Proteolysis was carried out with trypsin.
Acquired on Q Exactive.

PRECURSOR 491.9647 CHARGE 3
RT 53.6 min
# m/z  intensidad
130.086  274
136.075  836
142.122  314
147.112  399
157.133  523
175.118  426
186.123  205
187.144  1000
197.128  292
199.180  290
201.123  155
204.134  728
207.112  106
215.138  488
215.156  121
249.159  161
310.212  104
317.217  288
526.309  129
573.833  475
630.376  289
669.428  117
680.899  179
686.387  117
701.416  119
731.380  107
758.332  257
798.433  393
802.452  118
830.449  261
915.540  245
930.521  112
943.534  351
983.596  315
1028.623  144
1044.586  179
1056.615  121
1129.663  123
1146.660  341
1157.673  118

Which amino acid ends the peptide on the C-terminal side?
K (lysine).

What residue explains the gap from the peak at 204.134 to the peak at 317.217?
The separation is 113.083, consistent with leucine or isoleucine (L/I) at residue mass 113.084.

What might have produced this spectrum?
ITIYSARPGVVIGK
Chance of being right: 99%

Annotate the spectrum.
ion	m/z
a2	187.14
imm(Y)	136.08
y2	204.13
b2	215.14
y11 2+	573.83
y1	147.11
y11	1146.66
y10	983.60
b2-H2O	197.13
y12 2+	630.38
y3	317.22
y1-NH3	130.09
y2-H2O	186.12
y13 2+	680.90
a11	1129.66
b11	1157.67
y7	669.43
b3-H2O	310.21